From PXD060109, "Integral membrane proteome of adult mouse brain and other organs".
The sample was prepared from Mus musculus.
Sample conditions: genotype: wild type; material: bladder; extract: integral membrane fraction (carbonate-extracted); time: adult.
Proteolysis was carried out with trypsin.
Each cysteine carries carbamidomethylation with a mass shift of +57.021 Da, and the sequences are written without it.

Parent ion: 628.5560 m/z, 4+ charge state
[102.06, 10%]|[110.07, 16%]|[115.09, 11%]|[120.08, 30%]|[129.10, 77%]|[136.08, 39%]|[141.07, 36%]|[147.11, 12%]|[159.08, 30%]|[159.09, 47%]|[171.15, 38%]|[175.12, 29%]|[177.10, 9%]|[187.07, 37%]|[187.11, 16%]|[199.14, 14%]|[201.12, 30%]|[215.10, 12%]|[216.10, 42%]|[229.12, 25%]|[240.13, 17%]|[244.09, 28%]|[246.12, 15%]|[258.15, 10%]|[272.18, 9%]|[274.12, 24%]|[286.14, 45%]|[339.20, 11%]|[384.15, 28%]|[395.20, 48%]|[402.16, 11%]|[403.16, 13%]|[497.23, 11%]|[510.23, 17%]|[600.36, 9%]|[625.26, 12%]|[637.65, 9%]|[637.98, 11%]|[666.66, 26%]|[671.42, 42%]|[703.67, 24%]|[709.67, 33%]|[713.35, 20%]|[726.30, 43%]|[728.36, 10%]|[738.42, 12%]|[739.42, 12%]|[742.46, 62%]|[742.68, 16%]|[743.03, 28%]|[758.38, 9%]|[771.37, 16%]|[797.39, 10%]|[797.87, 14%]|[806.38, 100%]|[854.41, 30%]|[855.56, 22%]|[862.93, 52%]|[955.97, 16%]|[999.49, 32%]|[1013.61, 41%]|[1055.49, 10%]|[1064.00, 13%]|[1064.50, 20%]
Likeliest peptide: ADVVESWIGEKENSLKTDDYGR (prob. 0.99)
Modifications: none | Chemical formula: C108H167N29O40 | Intensity explained: 64% | Protein: Spectrin alpha chain, non-erythrocytic 1 (Sptan1, P16546) | Protein positions: 1985-2006
Matched peaks: {"102.06": "immonium E", "136.08": "immonium Y", "159.08": "a2", "159.09": "immonium W", "171.15": "int. VV-CO", "175.12": "y1", "187.07": "b2", "187.11": "int. DV-CO", "199.14": "int. VV", "201.12": "int. SL", "215.10": "int. DV", "216.10": "int. EN-CO", "229.12": "int. VE", "244.09": "int. EN", "246.12": "int. SW-CO", "258.15": "a3", "274.12": "int. SW", "286.14": "b3", "395.20": "y3", "403.16": "int. ESW", "510.23": "y4", "625.26": "y5", "637.65": "y16+++", "637.98": "y16+++ M+1", "666.66": "y17+++", "709.67": "y18+++", "713.35": "y12++", "726.30": "y6", "797.39": "y14-H2O++", "797.87": "y14-NH3++", "806.38": "y14++", "854.41": "y7", "862.93": "y15++", "955.97": "y16++", "999.49": "y17++", "1055.49": "y18-NH3++", "1064.00": "y18++", "1064.50": "y18++ M+1"}